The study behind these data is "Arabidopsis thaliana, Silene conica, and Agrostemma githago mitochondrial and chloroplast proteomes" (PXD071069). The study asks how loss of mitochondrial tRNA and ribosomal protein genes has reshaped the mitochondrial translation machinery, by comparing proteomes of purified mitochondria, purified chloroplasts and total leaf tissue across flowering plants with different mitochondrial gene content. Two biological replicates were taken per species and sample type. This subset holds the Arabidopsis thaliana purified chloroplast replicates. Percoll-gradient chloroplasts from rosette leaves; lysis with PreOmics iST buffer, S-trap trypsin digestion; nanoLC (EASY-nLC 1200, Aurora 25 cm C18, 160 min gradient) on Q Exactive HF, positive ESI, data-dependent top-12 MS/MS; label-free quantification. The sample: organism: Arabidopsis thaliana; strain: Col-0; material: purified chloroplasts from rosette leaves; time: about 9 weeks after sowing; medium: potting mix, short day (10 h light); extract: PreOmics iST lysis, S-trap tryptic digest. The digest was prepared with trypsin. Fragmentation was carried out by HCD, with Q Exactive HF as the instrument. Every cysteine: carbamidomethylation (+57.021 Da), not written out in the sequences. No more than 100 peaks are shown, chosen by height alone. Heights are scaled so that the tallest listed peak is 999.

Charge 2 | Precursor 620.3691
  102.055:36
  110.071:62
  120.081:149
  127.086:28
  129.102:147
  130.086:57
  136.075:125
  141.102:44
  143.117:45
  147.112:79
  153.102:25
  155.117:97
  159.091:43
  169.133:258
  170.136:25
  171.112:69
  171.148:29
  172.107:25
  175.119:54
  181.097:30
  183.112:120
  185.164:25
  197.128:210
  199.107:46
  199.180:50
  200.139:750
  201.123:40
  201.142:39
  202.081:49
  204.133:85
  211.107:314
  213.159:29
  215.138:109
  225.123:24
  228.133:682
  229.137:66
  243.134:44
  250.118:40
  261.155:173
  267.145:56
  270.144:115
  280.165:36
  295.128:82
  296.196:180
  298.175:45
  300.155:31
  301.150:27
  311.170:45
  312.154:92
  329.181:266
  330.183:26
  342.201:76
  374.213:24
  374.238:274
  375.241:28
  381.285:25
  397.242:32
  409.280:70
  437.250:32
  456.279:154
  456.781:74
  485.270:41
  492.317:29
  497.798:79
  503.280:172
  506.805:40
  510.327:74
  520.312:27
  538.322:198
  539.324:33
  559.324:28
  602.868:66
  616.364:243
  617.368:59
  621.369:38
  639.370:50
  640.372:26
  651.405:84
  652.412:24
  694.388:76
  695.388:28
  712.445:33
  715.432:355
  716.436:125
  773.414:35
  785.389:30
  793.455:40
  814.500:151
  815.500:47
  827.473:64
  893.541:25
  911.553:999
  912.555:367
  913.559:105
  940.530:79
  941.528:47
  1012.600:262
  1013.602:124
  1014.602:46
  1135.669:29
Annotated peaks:
m/z 147.112: y1 +K
m/z 204.133: y2 +G
m/z 261.155: y3 +G
m/z 374.238: y4 +L
m/z 503.280: y5 +E
m/z 616.364: y6 +L
m/z 715.432: y7 +V
m/z 814.500: y8 +V
m/z 911.553: y9 +P
m/z 456.279: y9 2+
m/z 1012.600: y10 +T
m/z 506.805: y10 2+
m/z 228.133: b2 +NL
m/z 329.181: b3 +T
m/z 129.102: y1-H2O
m/z 130.086: y1-NH3
m/z 485.270: y5-H2O
m/z 893.541: y9-H2O
m/z 497.798: y10-H2O 2+
m/z 211.107: b2-NH3
m/z 311.170: b3-H2O
m/z 312.154: b3-NH3
m/z 200.139: a2
m/z 143.117: int(LG-CO)
m/z 169.133: int(PV-CO)
m/z 171.112: int(LG)
m/z 181.097: int(TP-H2O)
m/z 185.164: int(VL-CO)
m/z 197.128: int(PV)
m/z 199.107: int(TP)
m/z 213.159: int(VL)
m/z 215.138: int(LT)
m/z 225.123: int(LE-H2O)
m/z 243.134: int(LE)
m/z 280.165: int(TPV-H2O)
m/z 296.196: int(PVV)
m/z 298.175: int(TPV)
m/z 300.155: int(ELG)
m/z 342.201: int(VLE)
m/z 397.242: int(TPVV)
m/z 409.280: int(PVVL)
m/z 538.322: int(PVVLE)
m/z 651.405: int(PVVLEL)
m/z 102.055: immonium E
m/z 170.136: int(PV-CO) 13C
m/z 201.142: a2 13C
m/z 229.137: b2 13C
m/z 330.183: b3 13C
m/z 375.241: y4 13C
m/z 456.781: y9 2+ 13C
m/z 539.324: int(PVVLE) 13C
m/z 617.368: y6 13C
m/z 652.412: int(PVVLEL) 13C
m/z 716.436: y7 13C
m/z 815.500: y8 13C
m/z 912.555: y9 13C
m/z 913.559: y9 13C2
m/z 1013.602: y10 13C
m/z 1014.602: y10 13C2
Leading candidate: NLTPVVLELGGK (confidence 99%)
Calculated mass: 1238.7234 Da | Precursor mass error: +0.2 ppm | Backbone bonds with an ion: 10 of 11 | Neutral mass: 1238.724 Da | Order not fixed by the main ion series: N1-L2